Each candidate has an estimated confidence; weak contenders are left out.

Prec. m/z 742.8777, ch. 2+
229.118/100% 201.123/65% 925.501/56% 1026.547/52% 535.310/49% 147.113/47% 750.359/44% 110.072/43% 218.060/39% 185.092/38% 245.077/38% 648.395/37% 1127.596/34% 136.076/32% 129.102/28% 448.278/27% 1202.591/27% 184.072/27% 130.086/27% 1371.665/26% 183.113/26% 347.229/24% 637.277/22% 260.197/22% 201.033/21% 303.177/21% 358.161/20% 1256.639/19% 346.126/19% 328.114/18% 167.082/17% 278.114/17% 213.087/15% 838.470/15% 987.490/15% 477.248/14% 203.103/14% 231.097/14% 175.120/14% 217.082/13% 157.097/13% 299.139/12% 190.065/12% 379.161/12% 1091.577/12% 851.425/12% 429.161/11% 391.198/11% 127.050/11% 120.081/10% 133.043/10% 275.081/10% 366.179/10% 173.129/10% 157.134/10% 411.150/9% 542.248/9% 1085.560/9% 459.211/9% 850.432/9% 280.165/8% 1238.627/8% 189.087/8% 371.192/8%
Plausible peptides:
1. IDETTSW[Trp->Kynurenin]LSTSIK (fairly high)
Mods: oxidation to kynurenine on W7
Formula: C64H105N15O25
Calculated monoisotopic mass: 1483.7406 Da
Mass error: +0.2 ppm
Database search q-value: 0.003
Measured neutral mass: 1483.741 Da
Stretches of unproven order: none
Annotated peaks:
229.118/100% [b2] 201.123/65% [a2] 925.501/56% [y8] 1026.547/52% [y9] 535.310/49% [y5] 147.113/47% [y1] 750.359/44% [none] 110.072/43% [none] 218.060/39% [none] 185.092/38% [internal TT-H2O] 245.077/38% [internal DE] 648.395/37% [y6] 1127.596/34% [y10] 136.076/32% [none] 129.102/28% [y1-H2O] 448.278/27% [y4] 1202.591/27% [none] 184.072/27% [none] 130.086/27% [y1-NH3] 1371.665/26% [y12] 183.113/26% [none] 347.229/24% [y3] 637.277/22% [none] 260.197/22% [y2] 201.033/21% [none] 303.177/21% [none] 358.161/20% [b3] 1256.639/19% [y11] 346.126/19% [internal DET] 328.114/18% [internal DET-H2O] 167.082/17% [none] 278.114/17% [internal SW[Trp->Kynurenin]] 213.087/15% [internal ET-H2O] 838.470/15% [y7] 987.490/15% [none] 477.248/14% [none] 203.103/14% [internal TT] 231.097/14% [internal ET] 175.120/14% [none] 217.082/13% [internal DE-CO] 157.097/13% [none] 299.139/12% [none] 190.065/12% [none] 379.161/12% [internal TSW[Trp->Kynurenin]] 1091.577/12% [none] 851.425/12% [none] 429.161/11% [none] 391.198/11% [internal SW[Trp->Kynurenin]L] 127.050/11% [none] 120.081/10% [none] 133.043/10% [none] 275.081/10% [none] 366.179/10% [none] 173.129/10% [none] 157.134/10% [none] 411.150/9% [none] 542.248/9% [b5-H2O] 1085.560/9% [none] 459.211/9% [b4] 850.432/9% [none] 280.165/8% [none] 1238.627/8% [y11-H2O] 189.087/8% [internal TS] 371.192/8% [none]

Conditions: Species listed for the study: Spodoptera frugiperda and Trichoplusia ni. Conditions of this sample: strain: Sf21; material: cells; extract: tryptic peptides, high pH reversed-phase prefractionated; method: MaxQuant Andromeda peak list, HCD FTMS. Enzyme: trypsin. Where isotope peaks gave a fragment's charge, it was converted to its singly charged m/z.